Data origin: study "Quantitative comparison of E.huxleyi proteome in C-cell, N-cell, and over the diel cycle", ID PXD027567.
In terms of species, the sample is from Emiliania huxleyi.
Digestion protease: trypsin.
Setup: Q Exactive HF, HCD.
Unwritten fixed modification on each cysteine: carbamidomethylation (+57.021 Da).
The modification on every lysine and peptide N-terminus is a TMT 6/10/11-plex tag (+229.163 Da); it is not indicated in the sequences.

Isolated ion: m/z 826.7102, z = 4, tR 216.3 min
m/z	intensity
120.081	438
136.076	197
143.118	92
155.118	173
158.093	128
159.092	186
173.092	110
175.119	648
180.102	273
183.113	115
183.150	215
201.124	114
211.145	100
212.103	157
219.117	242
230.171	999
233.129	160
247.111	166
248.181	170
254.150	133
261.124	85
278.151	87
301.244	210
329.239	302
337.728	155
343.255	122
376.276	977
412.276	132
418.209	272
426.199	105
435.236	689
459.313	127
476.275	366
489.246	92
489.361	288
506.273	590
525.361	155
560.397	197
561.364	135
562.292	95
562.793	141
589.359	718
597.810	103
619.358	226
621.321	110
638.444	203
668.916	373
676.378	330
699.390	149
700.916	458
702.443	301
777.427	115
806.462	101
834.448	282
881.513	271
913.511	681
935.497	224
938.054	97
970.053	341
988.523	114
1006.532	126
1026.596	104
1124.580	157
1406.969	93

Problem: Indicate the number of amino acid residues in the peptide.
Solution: Residue count: 26.

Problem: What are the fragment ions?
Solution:
230.171	tag ion
589.359	b(3)
435.236	y(3)
913.511	b(12)^2+
175.119	y(1)
506.273	y(4)
700.916	b(8)^2+
476.275	b(2)
970.053	b(13)^2+
676.378	y(6)
329.239	b(1)
702.443	b(4)
834.448	y(8)
418.209	y(3)-NH3
219.117	internal-M[Oxidation]V-CO
619.358	y(5)
935.497	y(9)
183.150	internal-IP-CO
301.244	a(1)
638.444	b(4)-CH4SO
136.076	imm. Y
247.111	internal-M[Oxidation]V
233.129	internal-PY-CO
212.103	internal-PN
525.361	b(3)-CH4SO
699.390	internal-PEKD
561.364	a(3)
412.276	b(2)-CH4SO
158.093	y(1)-NH3
1006.532	y(10)
777.427	y(7)
988.523	y(10)-H2O
173.092	internal-AT
426.199	internal-DPNV
1026.596	b(14)^2+
806.462	b(10)^2+
211.145	internal-IP
489.246	y(4)-NH3
261.124	internal-PY

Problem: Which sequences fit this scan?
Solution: {"VM[Oxidation]LIPEKDPNVDLIM[Oxidation]VATGTGIAPYR": "99%"}

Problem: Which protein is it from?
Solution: ferredoxin--NADP(+) reductase (EMIHUDRAFT_361737, R1FYC1), residues 218 to 243 (shared; other genes: 6).

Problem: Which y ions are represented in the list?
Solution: y1, y3, y4, y5, y6, y7, y8, y9 and y10.

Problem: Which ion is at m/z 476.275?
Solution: The peak at m/z 476.275 is the ion b(2), which here means the first 2 residues (VM), charge 1+.